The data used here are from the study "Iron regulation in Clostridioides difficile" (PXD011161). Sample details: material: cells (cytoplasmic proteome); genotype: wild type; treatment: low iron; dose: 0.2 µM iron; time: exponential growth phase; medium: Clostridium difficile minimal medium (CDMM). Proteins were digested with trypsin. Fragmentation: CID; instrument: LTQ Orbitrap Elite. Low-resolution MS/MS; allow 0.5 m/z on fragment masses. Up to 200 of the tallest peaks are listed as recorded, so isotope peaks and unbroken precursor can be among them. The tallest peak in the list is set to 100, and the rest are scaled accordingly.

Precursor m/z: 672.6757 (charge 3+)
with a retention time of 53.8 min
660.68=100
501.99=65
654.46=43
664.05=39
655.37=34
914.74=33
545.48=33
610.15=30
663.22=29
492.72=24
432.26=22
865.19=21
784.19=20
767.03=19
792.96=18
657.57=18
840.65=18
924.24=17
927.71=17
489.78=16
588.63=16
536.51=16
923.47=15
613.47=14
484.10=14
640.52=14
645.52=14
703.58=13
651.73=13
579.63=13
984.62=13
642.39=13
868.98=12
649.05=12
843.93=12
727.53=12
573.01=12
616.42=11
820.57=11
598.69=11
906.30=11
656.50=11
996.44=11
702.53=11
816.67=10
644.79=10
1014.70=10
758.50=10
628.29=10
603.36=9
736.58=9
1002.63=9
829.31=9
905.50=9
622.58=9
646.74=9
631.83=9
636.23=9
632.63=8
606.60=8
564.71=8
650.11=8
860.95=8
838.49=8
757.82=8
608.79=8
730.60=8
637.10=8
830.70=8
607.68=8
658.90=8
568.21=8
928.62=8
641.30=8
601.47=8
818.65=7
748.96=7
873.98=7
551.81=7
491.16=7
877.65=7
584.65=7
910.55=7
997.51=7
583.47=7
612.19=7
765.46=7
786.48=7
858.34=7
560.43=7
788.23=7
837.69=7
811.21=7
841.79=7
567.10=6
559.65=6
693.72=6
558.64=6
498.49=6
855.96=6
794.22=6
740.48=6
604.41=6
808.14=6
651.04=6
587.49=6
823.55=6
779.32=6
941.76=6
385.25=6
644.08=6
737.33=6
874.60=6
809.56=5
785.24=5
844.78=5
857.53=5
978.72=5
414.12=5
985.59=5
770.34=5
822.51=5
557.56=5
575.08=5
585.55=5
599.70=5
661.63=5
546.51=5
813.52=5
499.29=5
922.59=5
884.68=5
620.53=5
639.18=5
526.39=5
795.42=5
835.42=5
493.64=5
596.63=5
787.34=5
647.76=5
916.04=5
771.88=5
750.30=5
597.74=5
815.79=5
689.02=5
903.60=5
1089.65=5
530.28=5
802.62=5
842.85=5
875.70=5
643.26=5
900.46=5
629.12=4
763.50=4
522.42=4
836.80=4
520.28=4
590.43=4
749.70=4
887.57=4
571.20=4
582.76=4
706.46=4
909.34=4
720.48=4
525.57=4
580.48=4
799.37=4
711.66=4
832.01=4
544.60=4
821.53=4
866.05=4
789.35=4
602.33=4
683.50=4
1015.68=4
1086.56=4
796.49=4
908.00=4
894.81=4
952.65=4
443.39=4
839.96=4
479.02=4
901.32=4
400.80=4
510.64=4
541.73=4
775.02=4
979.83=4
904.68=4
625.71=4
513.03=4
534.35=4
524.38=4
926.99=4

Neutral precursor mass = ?
With 1.00728 as the proton mass, (m/z − 1.00728) × 3 = 2015.005 Da.

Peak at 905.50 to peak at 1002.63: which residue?
The spacing comes out at 97.13. That corresponds to proline (P), residue mass 97.05.

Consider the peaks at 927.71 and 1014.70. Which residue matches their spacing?
The interval measures 86.99 and matches serine (S), residue mass 87.03.

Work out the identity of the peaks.
- y(4), 432.26
- y(5), 545.48
- y(7), 703.58
- y(9), 905.50
- y(10), 1002.63
- y(10)++, 501.99
- y(11), 1089.65
- y(13)++, 645.52
- y(14)++, 702.53
- y(15)++, 767.03
- y(16)++, 816.67
- b(6), 613.47
- b(7), 727.53
- b(8), 840.65
- b(9), 927.71
- b(10), 1014.70
- b(13)++, 657.57
- b(15)++, 736.58
- b(16)++, 792.96
- y(18)-H2O++, 914.74
- y(5) 13C, 546.51
- b(8) 13C, 841.79
- b(9) 13C, 928.62
- b(10) 13C, 1015.68

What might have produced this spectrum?
#1 AVVDVENLSSPSDGTLPTSK, probability 99%